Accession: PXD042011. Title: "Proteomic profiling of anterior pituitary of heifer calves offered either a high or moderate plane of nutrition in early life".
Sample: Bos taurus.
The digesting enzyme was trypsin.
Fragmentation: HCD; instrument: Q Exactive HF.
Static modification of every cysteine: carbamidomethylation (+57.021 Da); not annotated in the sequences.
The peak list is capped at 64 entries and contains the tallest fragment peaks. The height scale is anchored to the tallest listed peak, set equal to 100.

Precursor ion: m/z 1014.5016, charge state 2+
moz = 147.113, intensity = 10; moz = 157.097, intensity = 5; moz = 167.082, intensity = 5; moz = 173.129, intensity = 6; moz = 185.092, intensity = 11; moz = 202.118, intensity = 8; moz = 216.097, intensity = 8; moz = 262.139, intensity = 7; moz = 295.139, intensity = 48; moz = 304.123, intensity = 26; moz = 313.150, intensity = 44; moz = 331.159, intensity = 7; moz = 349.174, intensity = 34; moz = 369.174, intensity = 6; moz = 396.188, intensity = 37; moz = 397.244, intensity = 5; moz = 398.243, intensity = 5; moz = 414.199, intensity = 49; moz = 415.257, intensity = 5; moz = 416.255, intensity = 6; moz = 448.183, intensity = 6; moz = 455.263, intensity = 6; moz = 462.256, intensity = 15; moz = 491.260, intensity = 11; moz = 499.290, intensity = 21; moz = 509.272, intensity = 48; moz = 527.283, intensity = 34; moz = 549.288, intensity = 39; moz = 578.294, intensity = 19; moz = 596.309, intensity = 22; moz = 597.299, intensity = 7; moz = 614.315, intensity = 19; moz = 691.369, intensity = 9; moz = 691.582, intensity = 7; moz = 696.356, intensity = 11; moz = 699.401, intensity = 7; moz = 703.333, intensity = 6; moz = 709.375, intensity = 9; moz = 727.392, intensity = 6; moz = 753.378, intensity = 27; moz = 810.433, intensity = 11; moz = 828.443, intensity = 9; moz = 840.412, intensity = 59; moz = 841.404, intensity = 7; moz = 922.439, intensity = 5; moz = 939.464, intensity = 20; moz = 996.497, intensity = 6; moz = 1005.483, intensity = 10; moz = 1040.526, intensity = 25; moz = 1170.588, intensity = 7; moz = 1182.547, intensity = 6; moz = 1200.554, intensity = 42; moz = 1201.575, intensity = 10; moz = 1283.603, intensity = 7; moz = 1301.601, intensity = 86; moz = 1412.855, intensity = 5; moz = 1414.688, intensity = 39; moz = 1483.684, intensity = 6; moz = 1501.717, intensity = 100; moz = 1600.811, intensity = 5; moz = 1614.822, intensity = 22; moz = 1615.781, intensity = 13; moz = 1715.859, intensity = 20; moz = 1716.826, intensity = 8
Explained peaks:
| m/z | ion |
|---|---|
| 147.113 | y1 +K |
| 262.139 | y2 +D |
| 349.174 | y3 +S |
| 462.256 | y4 +L |
| 549.288 | y5 +S |
| 696.356 | y6 +F |
| 753.378 | y7 +G |
| 840.412 | y8 +S |
| 1040.526 | y10 +TV |
| 1200.554 | y11 +C |
| 1301.601 | y12 +T |
| 1414.688 | y13 +L |
| 1501.717 | y14 +S |
| 1614.822 | y15 +L |
| 1715.859 | y16 +T |
| 185.092 | b2 +PS |
| 313.150 | b3 +Q |
| 414.199 | b4 +T |
| 527.283 | b5 +L |
| 614.315 | b6 +S |
| 727.392 | b7 +L |
| 828.443 | b8 +T |
| 331.159 | y3-H2O |
| 1182.547 | y11-H2O |
| 1283.603 | y12-H2O |
| 167.082 | b2-H2O |
| 295.139 | b3-H2O |
| 396.188 | b4-H2O |
| 509.272 | b5-H2O |
| 596.309 | b6-H2O |
| 810.433 | b8-H2O |
| 1170.588 | b11-H2O |
| 157.097 | a2 |
| 499.290 | a5 |
| 699.401 | a7 |
| 216.097 | internal-SQ |
| 415.257 | internal-TLSL |
| 448.183 | internal-CTVS |
Match: PSQTLSLTCTVSGFSLSDK
Assignment confidence: 99%
Alternative assignments: none
Chemical formula: C86H142N22O32S | Calculated monoisotopic mass: 2026.9881 Da | Share of listed intensity explained: 81% | Bonds covered: 16 of 18 | Measured neutral mass: 2026.989 Da | Stretches of unproven order: P1-S2, T10-V11